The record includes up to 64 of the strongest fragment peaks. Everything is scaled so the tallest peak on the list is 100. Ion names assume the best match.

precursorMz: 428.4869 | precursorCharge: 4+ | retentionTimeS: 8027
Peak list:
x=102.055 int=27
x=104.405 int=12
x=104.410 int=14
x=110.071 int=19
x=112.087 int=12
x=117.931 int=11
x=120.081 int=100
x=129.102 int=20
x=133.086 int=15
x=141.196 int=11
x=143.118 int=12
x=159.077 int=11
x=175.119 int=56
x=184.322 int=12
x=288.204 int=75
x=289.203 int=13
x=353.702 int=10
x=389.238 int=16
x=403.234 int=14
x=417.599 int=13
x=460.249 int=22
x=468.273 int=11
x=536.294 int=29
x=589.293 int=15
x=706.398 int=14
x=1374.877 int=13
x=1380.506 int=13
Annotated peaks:
mz,ion
102.055,Imm-E
110.071,Imm-H
112.087,Imm-R-NH3
120.081,Imm-F
175.119,y1
288.204,y2
353.702,b6^2+
403.234,y3
460.249,y4
536.294,b4
589.293,y5
706.398,b6
Interpretation: IREHIGVFAVEGDLR
Conf.: 0.99
Next best: -
Mods: none | Chemical formula: C76H123N23O22 | Explained intensity: 67% | Bonds covered: 7 of 14 | Source protein: Small ribosomal subunit protein uS13 (rpsM, Q7WRA0) | Observed mass: 1709.918 Da

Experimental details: Sampled organism(s): Bordetella bronchiseptica. Sample conditions: material: cells; medium: Stainer-Scholte medium. The protein sample was treated with trypsin for digestion. Spectrometer: Q Exactive.